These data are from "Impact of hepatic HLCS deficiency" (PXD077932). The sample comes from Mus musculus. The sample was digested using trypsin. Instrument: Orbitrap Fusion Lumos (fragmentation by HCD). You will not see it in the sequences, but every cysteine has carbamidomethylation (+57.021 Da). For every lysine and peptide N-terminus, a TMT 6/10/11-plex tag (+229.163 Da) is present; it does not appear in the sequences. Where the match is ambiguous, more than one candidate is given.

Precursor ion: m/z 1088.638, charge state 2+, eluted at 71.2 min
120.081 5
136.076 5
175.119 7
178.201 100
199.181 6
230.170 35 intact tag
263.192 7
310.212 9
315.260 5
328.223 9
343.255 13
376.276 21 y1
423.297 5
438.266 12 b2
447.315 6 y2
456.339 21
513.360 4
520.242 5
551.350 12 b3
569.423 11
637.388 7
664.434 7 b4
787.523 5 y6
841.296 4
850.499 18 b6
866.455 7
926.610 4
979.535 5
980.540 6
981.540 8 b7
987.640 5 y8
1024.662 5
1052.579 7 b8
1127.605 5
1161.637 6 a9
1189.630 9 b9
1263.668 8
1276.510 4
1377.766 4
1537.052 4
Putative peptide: AHLLADMAHISGLVAAK (99%)
Formula: C92[13C]8H168N24[15N]2O25S
Calculated mass: 2175.2604 Da
Share of listed intensity explained: 35%
Bond coverage: 10 of 16
Protein: Serine hydroxymethyltransferase, mitochondrial (Shmt2, Q9CZN7)
Neutral mass: 2175.261 Da
Order not fixed by the main ion series: A1-H2, A5-D6, I10-S11, G12-A15